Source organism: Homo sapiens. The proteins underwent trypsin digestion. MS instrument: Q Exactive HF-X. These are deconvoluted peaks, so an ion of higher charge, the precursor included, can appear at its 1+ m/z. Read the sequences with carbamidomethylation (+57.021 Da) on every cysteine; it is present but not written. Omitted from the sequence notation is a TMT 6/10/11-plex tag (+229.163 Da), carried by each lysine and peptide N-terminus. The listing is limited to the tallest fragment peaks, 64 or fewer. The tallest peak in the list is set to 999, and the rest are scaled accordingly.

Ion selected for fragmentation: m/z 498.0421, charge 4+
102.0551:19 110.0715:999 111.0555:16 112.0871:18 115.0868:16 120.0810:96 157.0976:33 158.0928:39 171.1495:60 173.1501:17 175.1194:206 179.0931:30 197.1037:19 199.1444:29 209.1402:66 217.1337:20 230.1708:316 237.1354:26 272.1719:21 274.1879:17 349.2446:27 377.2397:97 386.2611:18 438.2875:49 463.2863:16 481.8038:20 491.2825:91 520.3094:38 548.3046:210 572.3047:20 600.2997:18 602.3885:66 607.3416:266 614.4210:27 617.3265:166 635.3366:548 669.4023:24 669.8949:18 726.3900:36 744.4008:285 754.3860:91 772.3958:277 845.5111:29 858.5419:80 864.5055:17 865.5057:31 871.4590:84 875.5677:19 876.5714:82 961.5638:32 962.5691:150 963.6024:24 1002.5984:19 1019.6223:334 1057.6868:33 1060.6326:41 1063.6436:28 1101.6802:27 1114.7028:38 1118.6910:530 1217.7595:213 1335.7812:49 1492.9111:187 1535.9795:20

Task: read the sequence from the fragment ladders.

Taking the precursor at m/z 498.0421 with its charge of 4+, we get a neutral mass of 1988.139 Da.

The y series goes from the C-terminus, and its starting value is water plus a proton (19.018):
y1 175.1194: +156.1016 = R
y2 274.1879: +99.0685 = V
y? 875.5677: +601.3798 = a stretch of undetermined residues
y? 1019.6223: +144.0546 = a mass that would fit G + S
y? 1118.6910: +99.0687 = V
y? 1217.7595: +99.0685 = V
Intact peptide (MH+) less the final y ion: 771.39 = a stretch of undetermined residues

b ions, from the N-terminus, starting at a proton (1.007):
b1 377.2397: +376.2324 = F with the terminal +229.16
b2 491.2825: +114.0428 = N
b3 548.3046: +57.0221 = G
b4 635.3366: +87.0320 = S
b5 772.3958: +137.0592 = H
b6 871.4590: +99.0632 = V

So far the sequence reads FNGSHVV<144.0546><601.3798>VR, with masses in place of the unread parts.

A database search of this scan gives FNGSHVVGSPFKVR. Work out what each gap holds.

GS weighs 144.053, for the gap of 144.0546.
PFK[TMT6plex] weighs 601.379, for the gap of 601.3798.
Whole peptide: calculated 1988.136 Da, measured 1988.139.

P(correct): 0.99
Marked peaks: 175.12 [y1+]; 274.19 [y2+]; 875.57 [y5+]; 438.29 [y5++]; 481.80 [y6++]; 1019.62 [y7+]; 1118.69 [y8+]; 1217.76 [y9+]; 377.24 [b1+]; 491.28 [b2+]; 548.30 [b3+]; 635.34 [b4+]; 772.40 [b5+]; 871.46 [b6+]; 158.09 [y1-NH3+]; 614.42 [y3-NH3+]; 858.54 [y5-NH3+]; 1002.60 [y7-NH3+]; 669.40 [y10-NH3++]; 617.33 [b4-H2O+]; 754.39 [b5-H2O+]; 349.24 [a1+]; 463.29 [a2+]; 520.31 [a3+]; 607.34 [a4+]; 744.40 [a5+]; 157.10 [int(VG)]; 171.15 [int(VV-CO)]; 199.14 [int(VV)]; 209.14 [int(HV-CO)]; 237.14 [int(HV)]; 602.39 [int(PFK)]; 110.07 [imm(H)]; 112.09 [imm(R-NH3)]; 120.08 [imm(F)]; 230.17 [cleaved tag]